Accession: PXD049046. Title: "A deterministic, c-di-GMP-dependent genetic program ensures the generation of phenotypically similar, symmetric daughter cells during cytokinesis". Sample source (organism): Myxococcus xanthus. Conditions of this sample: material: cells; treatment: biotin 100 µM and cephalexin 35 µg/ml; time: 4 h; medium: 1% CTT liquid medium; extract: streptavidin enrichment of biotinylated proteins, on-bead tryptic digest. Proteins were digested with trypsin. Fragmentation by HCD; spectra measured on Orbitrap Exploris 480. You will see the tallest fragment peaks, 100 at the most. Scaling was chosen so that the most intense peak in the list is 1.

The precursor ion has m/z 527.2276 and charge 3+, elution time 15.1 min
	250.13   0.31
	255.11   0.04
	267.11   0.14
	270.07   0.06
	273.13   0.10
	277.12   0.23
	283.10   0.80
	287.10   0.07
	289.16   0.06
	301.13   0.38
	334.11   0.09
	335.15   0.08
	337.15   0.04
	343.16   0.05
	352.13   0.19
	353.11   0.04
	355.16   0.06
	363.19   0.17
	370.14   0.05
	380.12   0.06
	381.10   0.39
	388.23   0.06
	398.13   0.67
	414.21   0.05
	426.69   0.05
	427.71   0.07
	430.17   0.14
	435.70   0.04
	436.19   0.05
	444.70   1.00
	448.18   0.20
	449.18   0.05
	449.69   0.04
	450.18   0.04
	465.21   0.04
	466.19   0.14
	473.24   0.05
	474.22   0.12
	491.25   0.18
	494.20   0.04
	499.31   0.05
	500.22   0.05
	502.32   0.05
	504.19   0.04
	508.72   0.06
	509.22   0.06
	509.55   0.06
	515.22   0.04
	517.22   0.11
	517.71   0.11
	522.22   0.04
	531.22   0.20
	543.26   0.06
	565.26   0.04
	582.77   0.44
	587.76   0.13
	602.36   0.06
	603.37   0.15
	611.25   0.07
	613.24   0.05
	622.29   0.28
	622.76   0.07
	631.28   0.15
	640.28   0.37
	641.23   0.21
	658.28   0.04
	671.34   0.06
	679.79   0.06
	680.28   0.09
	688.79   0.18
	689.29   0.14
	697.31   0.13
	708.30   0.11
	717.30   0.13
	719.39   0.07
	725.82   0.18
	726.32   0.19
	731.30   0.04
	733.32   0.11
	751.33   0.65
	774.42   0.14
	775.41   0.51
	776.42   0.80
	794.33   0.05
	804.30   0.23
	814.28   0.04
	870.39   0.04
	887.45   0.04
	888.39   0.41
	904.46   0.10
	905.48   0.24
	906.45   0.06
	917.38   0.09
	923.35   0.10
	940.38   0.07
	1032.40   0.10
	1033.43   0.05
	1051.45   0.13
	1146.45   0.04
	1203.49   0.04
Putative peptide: EGNDLYHEMQDTK (0.99)
Modifications: none | Chemical formula: C65H98N18O26S | Calculated monoisotopic mass: 1578.6620 Da | Precursor error: -0.7 ppm | Backbone bonds with an ion: 10 of 12 | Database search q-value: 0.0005 | Protein: ATP synthase subunit beta (atpD, Q1CX36) | Protein's organism: Myxococcus xanthus
Annotated peaks: 267.11 int HE; 273.13 int YH-CO; 283.10 b3-H2O; 287.10 int GND; 301.13 int YH; 343.16 int NDL; 363.19 y3; 398.13 b4-H2O; 414.21 int LYH; 430.17 int YHE; 435.70 y7-H2O++; 436.19 y7-NH3++; 444.70 y7++; 465.21 y11+++; 473.24 y4-H2O; 474.22 y4-NH3; 491.25 y4; 517.22 y8-H2O++; 517.71 y8-NH3++; 543.26 int LYHE; 582.77 y9++; 622.29 y5; 631.28 y10-H2O++; 640.28 y10++; 688.79 y11-NH3++; 697.31 y11++; 717.30 y12-NH3++; 725.82 y12++; 726.32 y12++ isotope; 733.32 y6-H2O; 751.33 y6; 888.39 y7; 940.38 b8-H2O; 1051.45 y8